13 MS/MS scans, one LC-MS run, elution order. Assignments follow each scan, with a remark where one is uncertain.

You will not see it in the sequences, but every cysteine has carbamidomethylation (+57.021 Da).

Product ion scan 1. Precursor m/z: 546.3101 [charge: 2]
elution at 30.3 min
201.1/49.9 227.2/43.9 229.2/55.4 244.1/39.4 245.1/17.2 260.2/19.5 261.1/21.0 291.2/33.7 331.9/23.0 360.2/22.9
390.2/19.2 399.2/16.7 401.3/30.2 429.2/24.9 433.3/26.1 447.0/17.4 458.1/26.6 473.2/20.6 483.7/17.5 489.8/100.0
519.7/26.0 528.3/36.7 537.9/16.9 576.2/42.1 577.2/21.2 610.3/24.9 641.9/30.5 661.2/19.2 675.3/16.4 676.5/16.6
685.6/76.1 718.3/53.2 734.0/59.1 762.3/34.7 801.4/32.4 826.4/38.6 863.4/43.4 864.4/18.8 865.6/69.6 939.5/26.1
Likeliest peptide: ILM(ox)GGTLVSGK
Posterior probability: 99%
Not ruled out: none close
Mods: oxidation on M3
Fragment assignments: b2 = 227.2 | y3 = 291.2 | y4 = 390.2 | y9++ = 433.3 | y10++ = 489.8 | y7 = 661.2 | y8 = 718.3 | b8 = 801.4 | y9 = 865.6

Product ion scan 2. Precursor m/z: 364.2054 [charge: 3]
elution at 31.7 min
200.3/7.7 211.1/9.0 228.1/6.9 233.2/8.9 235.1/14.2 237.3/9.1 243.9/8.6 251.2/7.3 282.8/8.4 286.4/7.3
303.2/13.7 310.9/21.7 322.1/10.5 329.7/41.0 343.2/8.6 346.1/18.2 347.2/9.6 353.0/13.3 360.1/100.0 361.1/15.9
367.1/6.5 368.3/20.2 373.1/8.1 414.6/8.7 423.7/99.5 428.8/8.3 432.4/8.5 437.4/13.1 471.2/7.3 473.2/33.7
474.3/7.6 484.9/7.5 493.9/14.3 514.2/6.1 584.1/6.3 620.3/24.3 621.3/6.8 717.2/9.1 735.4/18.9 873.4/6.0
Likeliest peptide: NLQDFIGKR
Posterior probability: 99%
Not ruled out: none close
Mods: none
Fragment assignments: b2-NH3 = 211.1 | b2 = 228.1 | y4++ = 237.3 | y2 = 303.2 | y5++ = 310.9 | y3-NH3 = 343.2 | y3 = 360.1 | y3 iso1 = 361.1 | y6++ = 368.3 | y7-H2O++ or y7-NH3++ = 423.7 | y7++ = 432.4 | b4 = 471.2 | y4 = 473.2 | y4 iso1 = 474.3 | y5 = 620.3 | y5 iso1 = 621.3 | y6 = 735.4

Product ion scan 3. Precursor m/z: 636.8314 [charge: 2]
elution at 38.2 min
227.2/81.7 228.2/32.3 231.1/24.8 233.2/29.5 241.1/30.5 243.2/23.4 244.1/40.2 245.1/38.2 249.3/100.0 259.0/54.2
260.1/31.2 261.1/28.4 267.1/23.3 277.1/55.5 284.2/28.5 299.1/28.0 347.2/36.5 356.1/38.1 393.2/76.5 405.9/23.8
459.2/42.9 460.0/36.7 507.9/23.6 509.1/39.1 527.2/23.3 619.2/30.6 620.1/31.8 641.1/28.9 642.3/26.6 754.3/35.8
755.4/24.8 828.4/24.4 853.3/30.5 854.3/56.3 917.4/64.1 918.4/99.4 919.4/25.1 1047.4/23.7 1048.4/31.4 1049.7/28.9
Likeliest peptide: ILEPM(ox)YYSLK
Posterior probability: 90%
Not ruled out: none close
Mods: oxidation on M5
Fragment assignments: b2 = 227.2 | y2-NH3 = 243.2 | y3 = 347.2 | b3 = 356.1 | y7++ = 459.2 | y7 = 917.4

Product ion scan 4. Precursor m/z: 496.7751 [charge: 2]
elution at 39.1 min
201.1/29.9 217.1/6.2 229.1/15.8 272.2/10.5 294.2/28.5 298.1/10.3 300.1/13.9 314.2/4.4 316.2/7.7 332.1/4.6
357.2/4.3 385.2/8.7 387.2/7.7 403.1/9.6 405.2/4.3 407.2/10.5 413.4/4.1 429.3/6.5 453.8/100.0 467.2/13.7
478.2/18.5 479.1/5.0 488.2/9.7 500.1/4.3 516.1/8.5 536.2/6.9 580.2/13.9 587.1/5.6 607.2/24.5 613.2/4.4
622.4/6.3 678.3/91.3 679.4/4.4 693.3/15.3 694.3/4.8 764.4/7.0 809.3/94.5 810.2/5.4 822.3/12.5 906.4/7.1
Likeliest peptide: GLELIYER
Posterior probability: 90%
Not ruled out: none close
Mods: none
Fragment assignments: a3 = 272.2 | b3 = 300.1 | a4 = 385.2 | y3 = 467.2 | y4 = 580.2 | y5 = 693.3 | y5 iso1 = 694.3 | y6 = 822.3

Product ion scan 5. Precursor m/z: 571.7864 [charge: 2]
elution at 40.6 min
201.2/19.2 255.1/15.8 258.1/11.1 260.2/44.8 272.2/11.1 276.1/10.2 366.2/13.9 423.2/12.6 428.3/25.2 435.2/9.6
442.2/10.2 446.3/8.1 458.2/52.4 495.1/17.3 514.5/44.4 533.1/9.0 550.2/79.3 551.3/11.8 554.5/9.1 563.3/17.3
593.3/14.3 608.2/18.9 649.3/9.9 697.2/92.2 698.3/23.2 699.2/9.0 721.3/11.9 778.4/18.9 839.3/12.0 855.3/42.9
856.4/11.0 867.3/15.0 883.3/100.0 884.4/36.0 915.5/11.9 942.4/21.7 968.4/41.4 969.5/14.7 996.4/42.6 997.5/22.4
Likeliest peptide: DRYDFWLK
Posterior probability: 99%
Not ruled out: none close
Mods: none
Fragment assignments: b2-NH3 = 255.1 | y2 = 260.2 | b2 = 272.2 | y3-H2O = 428.3 | b3 = 435.2 | b6++ = 442.2 | y3 = 446.3 | y7++ = 514.5 | b4-NH3 = 533.1 | b4 = 550.2 | b4 iso1 = 551.3 | y4 = 593.3 | b5 = 697.2 | b5 iso1 = 698.3 | b6 = 883.3 | b6 iso1 = 884.4 | b7 = 996.4 | b7 iso1 = 997.5

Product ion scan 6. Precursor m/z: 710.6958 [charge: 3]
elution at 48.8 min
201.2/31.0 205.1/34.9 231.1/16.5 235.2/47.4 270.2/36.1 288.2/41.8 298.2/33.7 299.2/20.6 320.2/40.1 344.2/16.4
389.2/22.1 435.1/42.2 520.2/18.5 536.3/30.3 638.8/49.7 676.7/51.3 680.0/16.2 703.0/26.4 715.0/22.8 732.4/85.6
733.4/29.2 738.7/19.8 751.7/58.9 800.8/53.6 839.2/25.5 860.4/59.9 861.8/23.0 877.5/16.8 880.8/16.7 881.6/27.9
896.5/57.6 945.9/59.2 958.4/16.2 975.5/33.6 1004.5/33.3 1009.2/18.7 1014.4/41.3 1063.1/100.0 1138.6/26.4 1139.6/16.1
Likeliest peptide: IANLFEGMHIPTTEDWKK
Posterior probability: 90%
Not ruled out: none close
Mods: none
Fragment assignments: y3++ = 231.1 | y14++ = 860.4 | y8 = 1004.5 | y17++ = 1009.2

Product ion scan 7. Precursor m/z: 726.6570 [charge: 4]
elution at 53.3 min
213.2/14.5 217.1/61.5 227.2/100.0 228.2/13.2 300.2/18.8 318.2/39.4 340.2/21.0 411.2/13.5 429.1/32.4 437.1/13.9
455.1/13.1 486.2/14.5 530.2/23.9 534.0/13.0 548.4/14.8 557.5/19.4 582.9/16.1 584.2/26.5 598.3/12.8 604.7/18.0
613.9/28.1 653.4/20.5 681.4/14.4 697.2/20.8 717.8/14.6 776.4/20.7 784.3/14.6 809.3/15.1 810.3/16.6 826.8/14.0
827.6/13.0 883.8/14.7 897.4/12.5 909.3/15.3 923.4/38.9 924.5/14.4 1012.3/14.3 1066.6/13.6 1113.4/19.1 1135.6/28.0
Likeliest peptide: IKQEVADLQQSINLQEGPLLHAALFK
Posterior probability: 90%
Not ruled out: none close
Mods: none
Fragment assignments: y10++ = 534.0 | b5 = 598.3 | y14++ = 776.4 | b7 = 784.3 | b8 = 897.4 | y10 = 1066.6 | b10-H2O = 1135.6

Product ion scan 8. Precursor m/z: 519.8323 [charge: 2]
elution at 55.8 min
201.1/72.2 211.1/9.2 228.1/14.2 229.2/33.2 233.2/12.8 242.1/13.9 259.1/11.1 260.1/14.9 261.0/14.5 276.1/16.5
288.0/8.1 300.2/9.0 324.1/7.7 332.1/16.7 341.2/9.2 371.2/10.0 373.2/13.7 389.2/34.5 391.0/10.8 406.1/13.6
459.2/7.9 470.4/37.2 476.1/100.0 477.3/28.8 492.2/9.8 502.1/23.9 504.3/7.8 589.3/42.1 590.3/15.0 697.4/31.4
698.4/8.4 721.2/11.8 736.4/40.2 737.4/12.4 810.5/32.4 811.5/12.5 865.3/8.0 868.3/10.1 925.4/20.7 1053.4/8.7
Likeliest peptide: DLLNIPIIK
Posterior probability: 99%
Not ruled out: none close
Mods: none
Fragment assignments: a2 = 201.1 | b2-H2O = 211.1 | b2 = 229.2 | y2-H2O = 242.1 | y2 = 260.1 | b3-H2O = 324.1 | y3 = 373.2 | y4 = 470.4 | y6 = 697.4 | y6 iso1 = 698.4 | y7 = 810.5 | y7 iso1 = 811.5

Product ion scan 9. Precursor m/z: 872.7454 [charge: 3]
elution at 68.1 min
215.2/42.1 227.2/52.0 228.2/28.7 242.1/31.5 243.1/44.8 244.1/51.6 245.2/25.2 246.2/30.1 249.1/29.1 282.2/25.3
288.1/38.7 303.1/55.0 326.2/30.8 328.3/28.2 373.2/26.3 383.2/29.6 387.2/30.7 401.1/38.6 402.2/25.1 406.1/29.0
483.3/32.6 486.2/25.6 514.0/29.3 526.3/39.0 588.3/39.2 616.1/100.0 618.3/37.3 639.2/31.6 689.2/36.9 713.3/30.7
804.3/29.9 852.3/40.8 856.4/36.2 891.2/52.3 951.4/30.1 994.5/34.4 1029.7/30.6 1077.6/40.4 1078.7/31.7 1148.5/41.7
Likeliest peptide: LYEMFMGPLDASIAWSESGLDGAR
Posterior probability: 90%
Not ruled out: none close
Mods: none
Fragment assignments: y2 = 246.2 | a2 = 249.1 | y3 = 303.1 | b3 = 406.1 | y6 = 588.3 | y8 = 804.3 | b8-H2O = 951.4 | y10 = 1077.6 | y10 iso1 = 1078.7 | y11 = 1148.5

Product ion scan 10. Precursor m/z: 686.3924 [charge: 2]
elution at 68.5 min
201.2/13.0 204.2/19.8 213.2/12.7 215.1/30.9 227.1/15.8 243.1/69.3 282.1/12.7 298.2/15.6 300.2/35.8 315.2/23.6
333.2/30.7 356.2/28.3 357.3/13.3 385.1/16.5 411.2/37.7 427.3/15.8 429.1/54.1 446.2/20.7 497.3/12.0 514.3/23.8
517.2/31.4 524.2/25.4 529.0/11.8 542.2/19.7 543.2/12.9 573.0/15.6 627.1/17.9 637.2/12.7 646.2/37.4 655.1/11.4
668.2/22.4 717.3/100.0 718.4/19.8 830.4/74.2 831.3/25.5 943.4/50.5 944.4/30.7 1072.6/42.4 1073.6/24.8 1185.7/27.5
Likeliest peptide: SVIELLAEAIEGK
Posterior probability: 99%
Not ruled out: none close
Mods: none
Fragment assignments: y2 = 204.2 | b3-H2O = 282.1 | b3 = 300.2 | y3 = 333.2 | b4-H2O = 411.2 | b4 = 429.1 | y4 = 446.2 | a5 = 514.3 | y5 = 517.2 | b5-H2O = 524.2 | b5 = 542.2 | y6 = 646.2 | y7 = 717.3 | y7 iso1 = 718.4 | y8 = 830.4 | y8 iso1 = 831.3 | y9 = 943.4 | y9 iso1 = 944.4 | y10 = 1072.6 | y10 iso1 = 1073.6 | y11 = 1185.7

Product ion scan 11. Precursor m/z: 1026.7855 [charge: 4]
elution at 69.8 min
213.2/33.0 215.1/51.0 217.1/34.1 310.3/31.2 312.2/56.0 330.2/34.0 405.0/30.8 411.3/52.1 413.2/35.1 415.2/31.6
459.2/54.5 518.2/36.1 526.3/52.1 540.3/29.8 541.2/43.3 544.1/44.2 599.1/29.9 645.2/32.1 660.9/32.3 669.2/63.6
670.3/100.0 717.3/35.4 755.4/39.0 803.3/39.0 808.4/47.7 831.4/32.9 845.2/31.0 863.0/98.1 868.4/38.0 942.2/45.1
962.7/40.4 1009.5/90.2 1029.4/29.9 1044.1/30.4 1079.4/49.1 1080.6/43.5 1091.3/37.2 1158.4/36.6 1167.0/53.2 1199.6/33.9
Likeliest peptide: LTLSELQGGSFTITNGGTFGSLMSTPILNSPQVGILGMHK
Posterior probability: 60%
Not ruled out: none close
Fragment assignments: b2 = 215.1 | y3 or b4 = 415.2 | y10++ = 540.3 | b5 = 544.1 | y7 = 755.4 | y10 = 1079.4

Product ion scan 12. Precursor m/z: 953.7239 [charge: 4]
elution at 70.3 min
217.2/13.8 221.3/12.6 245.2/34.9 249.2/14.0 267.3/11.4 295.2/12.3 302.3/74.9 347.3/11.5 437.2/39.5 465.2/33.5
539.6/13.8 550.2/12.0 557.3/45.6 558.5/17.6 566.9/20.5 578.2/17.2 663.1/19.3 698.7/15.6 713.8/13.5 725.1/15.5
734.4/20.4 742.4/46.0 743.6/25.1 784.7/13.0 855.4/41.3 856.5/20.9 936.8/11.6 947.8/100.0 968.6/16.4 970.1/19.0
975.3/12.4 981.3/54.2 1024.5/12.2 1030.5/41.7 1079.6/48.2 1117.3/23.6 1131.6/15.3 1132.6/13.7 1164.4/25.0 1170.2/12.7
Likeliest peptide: DEGYLFFTPDSDVHSQETLDAALEYLLGKPLAEK
Posterior probability: 90%
Not ruled out: none close
Mods: none
Fragment assignments: b2 = 245.2 | b3 = 302.3 | y3 = 347.3 | b4 = 465.2 | a5 = 550.2 | y5 = 557.3 | y5 iso1 = 558.5 | b5 = 578.2 | y7 = 742.4 | y8 = 855.4 | y8 iso1 = 856.5 | y9 = 968.6 | y10 = 1131.6 | y10 iso1 = 1132.6

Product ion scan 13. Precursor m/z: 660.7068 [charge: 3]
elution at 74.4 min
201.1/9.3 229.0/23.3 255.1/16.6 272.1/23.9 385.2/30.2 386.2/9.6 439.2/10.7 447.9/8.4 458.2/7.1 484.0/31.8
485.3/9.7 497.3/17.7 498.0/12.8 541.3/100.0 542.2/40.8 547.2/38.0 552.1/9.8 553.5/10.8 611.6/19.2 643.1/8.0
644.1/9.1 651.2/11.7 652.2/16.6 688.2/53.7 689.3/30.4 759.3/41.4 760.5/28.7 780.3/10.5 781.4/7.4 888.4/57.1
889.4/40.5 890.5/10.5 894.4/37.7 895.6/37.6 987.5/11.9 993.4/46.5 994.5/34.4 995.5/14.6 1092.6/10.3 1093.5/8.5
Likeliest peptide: LPMPIVENVVEAFGVLPR
Posterior probability: 99%
Not ruled out: none close
Mods: none
Fragment assignments: y2-NH3 = 255.1 | y2 = 272.1 | y3 = 385.2 | y3 iso1 = 386.2 | b4 = 439.2 | y9-H2O++ = 485.3 | b9++ = 497.3 | y5 = 541.3 | y5 iso1 = 542.2 | b10++ = 547.2 | b5 = 552.1 | b11++ = 611.6 | b6 = 651.2 | y6 = 688.2 | y6 iso1 = 689.3 | y7 = 759.3 | b7 = 780.3 | y8 = 888.4 | y8 iso1 = 889.4 | b8 = 894.4 | y9 = 987.5 | b9 = 993.4 | b9 iso1 = 994.5 | b10 = 1092.6 | b10 iso1 = 1093.5

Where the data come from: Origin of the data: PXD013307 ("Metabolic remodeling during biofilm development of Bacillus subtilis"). Sample origin: Bacillus subtilis subsp. subtilis NCIB 3610 = ATCC 6051 = DSM 10. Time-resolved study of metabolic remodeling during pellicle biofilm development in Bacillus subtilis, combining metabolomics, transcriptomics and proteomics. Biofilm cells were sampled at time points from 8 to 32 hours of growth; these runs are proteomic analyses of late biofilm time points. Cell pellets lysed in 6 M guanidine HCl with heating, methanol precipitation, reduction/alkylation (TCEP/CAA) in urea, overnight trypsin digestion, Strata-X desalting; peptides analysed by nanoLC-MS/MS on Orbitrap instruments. Sample conditions: strain: NCIB 3610; material: pellicle biofilm cells; time: 28 h. The sample was digested using trypsin. Dissociation method: HCD. Fragment tolerance: 0.5 m/z.